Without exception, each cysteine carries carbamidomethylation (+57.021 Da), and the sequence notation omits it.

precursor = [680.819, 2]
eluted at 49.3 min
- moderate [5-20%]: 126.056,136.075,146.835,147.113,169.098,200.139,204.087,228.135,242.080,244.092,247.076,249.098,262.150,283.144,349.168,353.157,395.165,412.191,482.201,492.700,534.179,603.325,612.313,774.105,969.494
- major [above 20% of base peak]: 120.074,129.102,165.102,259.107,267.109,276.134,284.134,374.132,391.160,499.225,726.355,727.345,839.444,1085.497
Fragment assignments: 284.134 = y2, 412.191 = y3, 499.225 = y4, 612.313 = y5, 726.355 = y6, 839.444 = y7, 1085.497 = y9, 276.134 = b2, 391.160 = b3, 267.109 = y2-NH3, 395.165 = y3-NH3, 482.201 = y4-NH3, 259.107 = b2-NH3, 374.132 = b3-NH3, 200.139 = internal LN-CO, 228.135 = internal LN, 244.092 = internal QD, 247.076 = internal DM, 353.157 = internal SQH
Putative peptide: FQDMLNISQHQ
Confidence: 0.99
PTMs: none | Chemical formula: C58H89N17O19S | Intensity explained: 65% | From protein: Merozoite surface protein 1 (MSP1, Q8I0U8) | Position in protein: 1602-1612 | Organism: Plasmodium falciparum | Observed mass: 1359.623 Da | Stretches of unproven order: F1-Q2, H10-Q11

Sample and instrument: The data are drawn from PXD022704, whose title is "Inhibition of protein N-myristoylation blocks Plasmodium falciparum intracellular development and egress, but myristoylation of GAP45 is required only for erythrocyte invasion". Sample source (organism): Plasmodium falciparum 3D7. Protein digestion was performed with trypsin. Data acquired on Q Exactive.